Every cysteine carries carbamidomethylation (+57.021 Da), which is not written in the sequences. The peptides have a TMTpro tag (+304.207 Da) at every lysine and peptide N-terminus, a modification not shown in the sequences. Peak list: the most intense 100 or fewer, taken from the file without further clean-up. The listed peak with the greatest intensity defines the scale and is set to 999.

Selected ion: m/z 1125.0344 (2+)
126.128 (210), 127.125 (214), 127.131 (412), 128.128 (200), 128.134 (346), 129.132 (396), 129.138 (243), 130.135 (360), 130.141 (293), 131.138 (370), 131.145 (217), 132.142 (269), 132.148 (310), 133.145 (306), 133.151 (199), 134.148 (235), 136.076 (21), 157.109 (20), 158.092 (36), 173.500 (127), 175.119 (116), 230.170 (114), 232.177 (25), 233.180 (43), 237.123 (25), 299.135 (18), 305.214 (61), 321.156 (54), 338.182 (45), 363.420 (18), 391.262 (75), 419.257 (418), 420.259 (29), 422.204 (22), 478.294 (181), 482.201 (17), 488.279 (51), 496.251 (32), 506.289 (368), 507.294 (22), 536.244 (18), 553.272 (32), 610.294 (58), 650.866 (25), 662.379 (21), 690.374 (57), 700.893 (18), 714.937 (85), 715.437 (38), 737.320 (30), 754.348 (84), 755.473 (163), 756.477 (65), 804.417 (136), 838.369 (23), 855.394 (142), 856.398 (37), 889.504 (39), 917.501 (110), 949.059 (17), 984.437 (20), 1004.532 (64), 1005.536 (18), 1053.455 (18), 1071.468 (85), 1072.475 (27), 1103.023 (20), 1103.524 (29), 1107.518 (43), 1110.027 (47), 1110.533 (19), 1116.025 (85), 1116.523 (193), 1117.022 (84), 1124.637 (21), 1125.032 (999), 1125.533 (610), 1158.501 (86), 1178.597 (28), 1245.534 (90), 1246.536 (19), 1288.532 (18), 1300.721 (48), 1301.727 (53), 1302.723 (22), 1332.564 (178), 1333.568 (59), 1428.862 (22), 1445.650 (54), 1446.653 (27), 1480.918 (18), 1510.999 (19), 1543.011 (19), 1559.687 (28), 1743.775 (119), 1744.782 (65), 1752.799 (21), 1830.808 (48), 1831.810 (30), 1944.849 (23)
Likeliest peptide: NSPSNLSSSSETGSGGGTYR [secure]
Modified residues: only the fixed ones; Chemical formula: C84[13C]7H146N26[15N]2O38; Error: +0.6 ppm; Share of listed intensity explained: 89%; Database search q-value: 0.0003; Precursor neutral mass: 2248.054 Da
What each peak is: y1 175.119, y2 338.182, y4 496.251, y5 553.272, y6 610.294, y8 754.348, y9 855.394, y10 984.437, y11 1071.468, y11++ 536.244, y12 1158.501, y13 1245.534, y14 1332.564, y15 1445.650, y16 1559.687, y18 1743.775, y19 1830.808, b1 419.257, b2 506.289, b4 690.374, b5 804.417, b6 917.501, b7 1004.532, b9 1178.597, y1-H2O 157.109, y1-NH3 158.092, y2-NH3 321.156, y3-NH3 422.204, y8-NH3 737.320, y9-NH3 838.369, y11-H2O 1053.455, b2-H2O 488.279, a1 391.262, a2 478.294, a4 662.379, a6 889.504, precursor-H2O++ 1116.025, precursor-NH3++ 1116.523, precursor++ 1125.032, PSN internal 299.135, imm(Y) 136.076, intact tag 305.214, reporter 126.128, reporter 127.125, reporter 127.131, reporter 128.128, reporter 128.134, reporter 129.132, reporter 129.138, reporter 130.135, reporter 130.141, reporter 131.138, reporter 131.145, reporter 132.142, reporter 132.148, reporter 133.145, reporter 133.151, reporter 134.148, b1 isotope 420.259, b2 isotope 507.294, y9 isotope 856.398, b7 isotope 1005.536, y11 isotope 1072.475, precursor-NH3++ isotope 1117.022, precursor++ isotope 1125.533, y13 isotope 1246.536, y14 isotope 1333.568, y15 isotope 1446.653, y18 isotope 1744.782, y19 isotope 1831.810

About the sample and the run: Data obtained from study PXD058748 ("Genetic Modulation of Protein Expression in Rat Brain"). The sample comes from Rattus norvegicus. Sample conditions: material: whole brain. The enzyme used for digestion was trypsin. How were the spectra acquired? On Orbitrap Fusion, using HCD.